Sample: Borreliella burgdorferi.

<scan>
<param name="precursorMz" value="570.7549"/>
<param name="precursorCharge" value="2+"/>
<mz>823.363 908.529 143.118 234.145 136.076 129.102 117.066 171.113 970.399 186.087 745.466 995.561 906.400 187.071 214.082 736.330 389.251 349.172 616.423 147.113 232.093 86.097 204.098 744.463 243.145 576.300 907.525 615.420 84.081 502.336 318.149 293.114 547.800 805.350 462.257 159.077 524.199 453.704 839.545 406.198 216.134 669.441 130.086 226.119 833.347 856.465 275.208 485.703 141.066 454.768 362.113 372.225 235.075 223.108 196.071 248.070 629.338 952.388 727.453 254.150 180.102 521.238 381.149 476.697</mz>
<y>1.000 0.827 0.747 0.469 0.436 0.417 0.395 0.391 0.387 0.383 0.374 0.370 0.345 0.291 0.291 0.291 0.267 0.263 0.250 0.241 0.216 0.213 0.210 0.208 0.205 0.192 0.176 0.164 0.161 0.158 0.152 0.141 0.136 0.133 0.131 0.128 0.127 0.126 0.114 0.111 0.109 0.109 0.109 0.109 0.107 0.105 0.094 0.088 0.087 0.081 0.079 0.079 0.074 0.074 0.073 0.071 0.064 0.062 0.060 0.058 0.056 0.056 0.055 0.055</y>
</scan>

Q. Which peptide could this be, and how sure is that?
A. GLM[+15.9949]SC[+57.0215]NLN[+0.9840]SK
Chance of being right: 99%

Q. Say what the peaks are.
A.
84.081 → immonium K-NH3
86.097 → immonium L/I
129.102 → y1-H2O
130.086 → y1-NH3
143.118 → a2
147.113 → y1
171.113 → b2
216.134 → y2-H2O
234.145 → y2
254.150 → b3-CH4SO
318.149 → b3
349.172 → y3
362.113 → internal-SC[+57.0215]N
453.704 → y8-CH4SO(2+)
462.257 → y4
476.697 → y8-H2O(2+)
485.703 → y8(2+)
576.300 → y5
736.330 → y6
805.350 → y7-H2O
823.363 → y7
906.400 → y8-CH4SO
952.388 → y8-H2O
970.399 → y8

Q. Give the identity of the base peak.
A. You are looking at y7 at m/z 823.363, which corresponds to the last 7 residues (SCNLNSK), charge 1+.

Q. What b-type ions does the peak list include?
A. b2 and b3.

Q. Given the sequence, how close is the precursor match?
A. With a calculated m/z of 570.7548, the error comes to +0.1 ppm.

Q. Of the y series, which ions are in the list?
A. y1, y2, y3, y4, y5, y6, y7 and y8.